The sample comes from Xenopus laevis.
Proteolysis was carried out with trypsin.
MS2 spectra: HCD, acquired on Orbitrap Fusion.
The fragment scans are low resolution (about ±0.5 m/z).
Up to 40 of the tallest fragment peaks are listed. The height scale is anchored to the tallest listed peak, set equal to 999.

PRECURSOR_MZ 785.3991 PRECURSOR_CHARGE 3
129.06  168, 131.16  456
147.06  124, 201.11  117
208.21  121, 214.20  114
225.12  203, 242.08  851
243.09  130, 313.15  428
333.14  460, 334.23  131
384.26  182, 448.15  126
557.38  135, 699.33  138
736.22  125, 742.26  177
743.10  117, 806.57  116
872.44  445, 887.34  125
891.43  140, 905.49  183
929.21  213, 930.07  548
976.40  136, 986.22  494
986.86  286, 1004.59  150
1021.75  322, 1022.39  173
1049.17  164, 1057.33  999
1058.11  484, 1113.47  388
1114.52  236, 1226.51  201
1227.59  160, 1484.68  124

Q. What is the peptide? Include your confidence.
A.
#1 LQAALDMQSGIIHAAEEKDWK (confidence 99%)

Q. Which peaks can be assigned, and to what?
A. y1-H2O (129.06), y1 (147.06), a2 (214.20), b2-NH3 (225.12), b2 (242.08), b3 (313.15), y2 (333.14), b4 (384.26), y3 (448.15), y9 2+ (557.38), y13 2+ (742.26), y14 2+ (806.57), y7-H2O (887.34), y7 (905.49), y16 2+ (929.21), y8 (976.40), y17 2+ (986.22), y18 2+ (1021.75), y19 2+ (1057.33), y9 (1113.47), y9 M+1 (1114.52), y10 (1226.51), y10 M+1 (1227.59)

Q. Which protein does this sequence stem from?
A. PCI domain-containing protein (psmd11.L, A0A974BWF1), residues 206 to 226; number of other genes with the same peptide: 1.